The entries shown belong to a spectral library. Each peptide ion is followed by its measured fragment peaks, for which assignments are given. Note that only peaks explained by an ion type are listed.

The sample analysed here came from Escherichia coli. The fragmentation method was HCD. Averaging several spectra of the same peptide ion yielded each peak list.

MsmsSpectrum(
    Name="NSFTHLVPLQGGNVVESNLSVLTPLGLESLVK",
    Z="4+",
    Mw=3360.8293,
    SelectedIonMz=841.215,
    peaks=[(799.411, 100, "b7"), (955.584, 91, "y9"), (1056.633, 39, "y10"), (700.341, 27, "b6"), (1169.719, 27, "y11"), (745.446, 23, "y7"), (732.884, 22, "b14^2"), (478.296, 21, "y9^2"), (339.203, 18, "internal PLQ"), (1009.549, 16, "b9"), (567.288, 15, "internal PLQGGN"), (1355.824, 13, "y13"), (1251.649, 11, "b12"), (858.535, 9, "y8"), (683.343, 9, "b13^2"), (510.291, 9, "internal PLGLE"), (1268.786, 8, "y12"), (446.298, 8, "y4"), (448.735, 8, "b8^2"), (587.258, 8, "b5"), (781.395, 7, "b7-H2O"), (1365.686, 7, "b13"), (672.348, 6, "a6"), (771.415, 6, "a7"), (268.166, 6, "internal PLG"), (569.306, 6, "b10^2"), (528.820, 6, "y10^2"), (575.342, 6, "y5"), (1151.699, 6, "y11-H2O"), (1464.760, 6, "b14"), (243.135, 6, "internal LE"), (597.330, 5, "internal PLGLES"), (328.162, 5, "internal GGNV")]
)
ID confidence: firm, 99%